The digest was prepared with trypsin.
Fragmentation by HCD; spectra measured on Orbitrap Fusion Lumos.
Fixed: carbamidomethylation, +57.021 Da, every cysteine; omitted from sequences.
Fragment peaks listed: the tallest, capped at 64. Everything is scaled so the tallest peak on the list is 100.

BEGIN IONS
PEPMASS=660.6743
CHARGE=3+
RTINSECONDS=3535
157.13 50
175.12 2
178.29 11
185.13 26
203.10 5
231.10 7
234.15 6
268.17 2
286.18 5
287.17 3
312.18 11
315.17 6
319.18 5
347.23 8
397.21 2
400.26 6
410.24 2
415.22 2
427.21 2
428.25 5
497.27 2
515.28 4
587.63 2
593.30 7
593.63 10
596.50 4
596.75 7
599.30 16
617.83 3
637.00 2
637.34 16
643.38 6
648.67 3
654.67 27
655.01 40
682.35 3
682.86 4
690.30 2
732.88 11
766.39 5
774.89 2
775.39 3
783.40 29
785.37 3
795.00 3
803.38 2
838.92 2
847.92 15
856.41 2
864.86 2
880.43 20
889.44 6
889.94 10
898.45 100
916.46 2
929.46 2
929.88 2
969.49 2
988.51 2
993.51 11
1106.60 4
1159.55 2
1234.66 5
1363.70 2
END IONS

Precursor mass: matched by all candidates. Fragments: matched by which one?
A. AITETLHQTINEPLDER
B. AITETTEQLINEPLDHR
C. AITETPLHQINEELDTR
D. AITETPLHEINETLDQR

AITETTEQLINEPLDHR, choice B. Count the b and y ions that match: 10 for A, 20 for B, 8 for C and 9 for D.

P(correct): 99%
Fragment assignments:
- 157.13: a2
- 175.12: y1
- 185.13: b2
- 203.10: internal TT
- 231.10: internal TE
- 268.17: b3-18
- 286.18: b3
- 312.18: y2
- 319.18: y5(2+)
- 397.21: b4-18
- 415.22: b4
- 427.21: y3
- 599.30: b6-18
- 617.83: y10(2+)
- 637.00: y16(3+)
- 637.34: y5
- 654.67: precursor-18(3+)
- 655.01: precursor-17(3+)
- 682.35: y11(2+)
- 682.86: y11(2+) isotope
- 732.88: y12(2+)
- 766.39: y6
- 774.89: y13-17(2+)
- 775.39: y13-17(2+) isotope
- 783.40: y13(2+)
- 838.92: y14-18(2+)
- 847.92: y14(2+)
- 856.41: b8-18
- 880.43: y7
- 889.44: y15-18(2+)
- 889.94: y15-17(2+)
- 898.45: y15(2+)
- 969.49: b9-18
- 993.51: y8
- 1106.60: y9
- 1234.66: y10
- 1363.70: y11